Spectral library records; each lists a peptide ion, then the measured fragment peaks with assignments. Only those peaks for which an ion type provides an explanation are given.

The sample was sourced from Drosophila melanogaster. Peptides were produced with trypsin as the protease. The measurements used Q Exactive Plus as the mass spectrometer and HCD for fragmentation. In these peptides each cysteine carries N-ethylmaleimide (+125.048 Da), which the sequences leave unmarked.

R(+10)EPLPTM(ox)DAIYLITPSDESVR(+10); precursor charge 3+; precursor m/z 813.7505
> 185.128	62 = y1
> 187.144	42 = internal IT-CO
> 215.139	74 = internal IT
> 249.160	84 = internal IY-CO
> 277.155	86 = internal IY
> 286.140	70 = internal TPS
> 400.195	182 = y7^2
> 450.719	53 = y8^2
> 461.171	50 = internal PTM(ox)D
> 483.734	54 = b8^2
> 500.271	75 = y4
> 506.297	136 = b4
> 519.252	252 = b9^2
> 575.794	203 = b10^2
> 648.322	48 = b11-H2O^2
> 657.326	364 = b11^2
> 702.330	62 = y6
> 713.868	264 = b12^2
> 770.407	53 = b13^2
> 799.383	1000 = y7
> 820.934	94 = b14^2
> 900.430	772 = y8
> 966.461	53 = b8
> 1013.515	569 = y9
> 1037.497	239 = b9
> 1126.601	184 = y10
> 1150.581	436 = b10
> 1289.663	157 = y11
> 1313.645	239 = b11
> 1426.730	150 = b12
Probability correct: 0.99

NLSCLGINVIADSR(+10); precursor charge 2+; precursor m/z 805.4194
> 173.129	113 = internal LS-CO
> 183.113	153 = internal LS-H2O
> 185.128	158 = y1
> 185.165	86 = internal VI-CO
> 200.140	1000 = a2
> 201.124	91 = internal LS
> 211.108	76 = b2-NH3
> 213.160	67 = internal VI
> 228.135	728 = b2
> 272.160	487 = y2
> 288.102	61 = internal SC-CO
> 297.156	155 = b3-H2O
> 315.167	142 = b3
> 316.097	122 = internal SC
> 387.187	98 = y3
> 429.181	57 = internal LSC
> 458.224	235 = y4
> 525.214	106 = b4-H2O
> 571.309	256 = y5
> 656.306	63 = b5
> 670.376	129 = y6
> 696.299	52 = b6-NH3
> 784.420	506 = y7
> 796.406	72 = p-H2O^2
> 897.504	186 = y8
> 954.526	985 = y9
> 1067.610	362 = y10
> 1295.668	336 = y11
> 1382.700	713 = y12
Probability correct: 0.99

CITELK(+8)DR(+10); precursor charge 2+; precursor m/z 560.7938
> 84.045	140 = E-H2O immonium
> 86.097	1000 = L/I immonium
> 102.056	268 = E immonium
> 185.127	254 = y1
> 300.154	288 = y2
> 314.153	307 = a2
> 342.149	143 = b2
> 390.223	137 = y6^2
> 425.186	58 = b3-H2O
> 436.264	219 = y3
> 443.197	100 = b3
> 549.348	177 = y4
> 551.788	140 = p-H2O^2
> 554.229	61 = b4-H2O
> 660.380	118 = y5-H2O
> 678.391	163 = y5
> 779.438	408 = y6
> 936.460	81 = b7
Probability correct: 0.99

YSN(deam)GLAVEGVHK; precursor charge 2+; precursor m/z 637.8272
> 102.056	208 = E immonium
> 110.072	208 = H immonium
> 129.103	438 = y1-H2O
> 130.087	134 = y1-NH3
> 136.076	1000 = Y immonium
> 147.113	250 = y1
> 223.108	379 = a2
> 242.149	92 = internal GLA
> 251.103	299 = b2
> 266.163	112 = y2-H2O
> 284.173	240 = y2
> 286.140	98 = internal N(deam)GL
> 348.119	87 = b3-H2O
> 373.172	93 = internal SN(deam)GL
> 440.262	182 = y4
> 512.778	119 = y10^2
> 556.295	94 = y11^2
> 569.304	207 = y5
> 629.313	95 = p-NH3^2
> 668.374	301 = y6
> 739.411	712 = y7
> 852.493	112 = y8
> 909.515	178 = y9
> 1024.546	314 = y10
> 1111.576	175 = y11
Probability correct: 0.99

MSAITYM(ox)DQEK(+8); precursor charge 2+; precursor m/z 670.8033
> 101.072	56 = Q immonium
> 104.053	365 = M immonium
> 136.076	61 = Y immonium
> 137.117	75 = y1-H2O
> 155.127	97 = y1
> 157.134	197 = internal AI-CO
> 159.077	40 = internal SA
> 185.128	113 = internal AI
> 191.085	248 = a2
> 201.069	194 = b2-H2O
> 215.140	43 = internal IT
> 219.080	254 = b2
> 272.107	749 = b3-H2O
> 272.161	72 = internal SAI
> 284.172	38 = y2
> 290.117	681 = b3
> 375.206	262 = a4
> 403.202	78 = b4
> 412.229	58 = y3
> 469.705	59 = y7^2
> 526.248	76 = y8^2
> 527.256	83 = y4
> 552.761	39 = y9-H2O^2
> 610.293	38 = y5-CH4SO
> 674.291	150 = y5
> 773.357	90 = y6-CH4SO
> 837.354	332 = y6
> 874.404	289 = y7-CH4SO
> 920.392	34 = y7-H2O
> 938.402	1000 = y7
> 987.490	89 = y8-CH4SO
> 1051.487	215 = y8
> 1058.526	60 = y9-CH4SO
> 1122.523	178 = y9
> 1145.558	46 = y10-CH4SO
> 1209.557	147 = y10
Probability correct: 0.99